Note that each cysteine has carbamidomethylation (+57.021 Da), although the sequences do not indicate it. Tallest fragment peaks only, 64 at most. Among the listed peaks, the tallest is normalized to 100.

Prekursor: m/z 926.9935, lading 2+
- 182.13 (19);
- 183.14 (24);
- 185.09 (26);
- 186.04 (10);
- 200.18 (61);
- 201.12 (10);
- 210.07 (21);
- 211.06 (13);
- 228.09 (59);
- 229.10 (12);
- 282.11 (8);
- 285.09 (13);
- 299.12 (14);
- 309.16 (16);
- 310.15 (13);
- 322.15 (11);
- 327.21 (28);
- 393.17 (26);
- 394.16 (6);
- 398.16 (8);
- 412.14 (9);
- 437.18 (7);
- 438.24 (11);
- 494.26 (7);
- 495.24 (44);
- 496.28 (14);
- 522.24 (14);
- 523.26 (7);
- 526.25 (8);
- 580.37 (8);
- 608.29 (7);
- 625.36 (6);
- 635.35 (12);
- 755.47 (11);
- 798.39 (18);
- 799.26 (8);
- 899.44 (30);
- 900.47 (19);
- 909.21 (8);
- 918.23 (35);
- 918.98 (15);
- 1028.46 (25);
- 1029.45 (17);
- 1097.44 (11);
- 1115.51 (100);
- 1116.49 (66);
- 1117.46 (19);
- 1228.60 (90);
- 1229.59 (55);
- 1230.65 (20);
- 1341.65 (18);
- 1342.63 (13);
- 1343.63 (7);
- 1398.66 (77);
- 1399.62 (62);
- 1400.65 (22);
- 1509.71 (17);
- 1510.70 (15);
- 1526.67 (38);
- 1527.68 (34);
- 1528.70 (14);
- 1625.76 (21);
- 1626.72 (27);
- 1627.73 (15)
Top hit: QVVQGLLSETYLEAHR[Label:13C(6)15N(4)] (99%)
Modifications: a heavy SILAC label on R16 | Formula: C75[13C]6H131N19[15N]4O26 | Cleavages seen: 14 of 15 | Protein: DNA replication licensing factor MCM7 (MCM7, P33993)
Assigned peaks: [(185.09, "y1"), (200.18, "a2"), (210.07, "b2-H2O"), (228.09, "b2"), (299.12, "a3"), (309.16, "b3-H2O"), (322.15, "y2"), (327.21, "b3"), (393.17, "y3"), (394.16, "y3 isotope"), (437.18, "b4-H2O"), (438.24, "b4-NH3"), (494.26, "b5-H2O"), (495.24, "b5-NH3"), (496.28, "b5-NH3 isotope"), (522.24, "y4"), (608.29, "b6-NH3"), (625.36, "b6"), (635.35, "y5"), (798.39, "y6"), (799.26, "y6 isotope"), (899.44, "y7"), (900.47, "y7 isotope"), (918.23, "precursor-H2O^2"), (1028.46, "y8"), (1029.45, "y8 isotope"), (1097.44, "y9-H2O"), (1115.51, "y9"), (1116.49, "y9 isotope"), (1228.60, "y10"), (1229.59, "y10 isotope"), (1341.65, "y11"), (1342.63, "y11 isotope"), (1398.66, "y12"), (1399.62, "y12 isotope"), (1509.71, "y13-NH3"), (1510.70, "y13-NH3 isotope"), (1526.67, "y13"), (1527.68, "y13 isotope"), (1625.76, "y14")]

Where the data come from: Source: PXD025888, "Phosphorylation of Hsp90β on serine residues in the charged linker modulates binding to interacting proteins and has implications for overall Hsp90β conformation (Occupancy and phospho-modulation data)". The sample is from Homo sapiens. Acquisition was done on Orbitrap Fusion. MS2 resolution: low (0.5 m/z tolerance).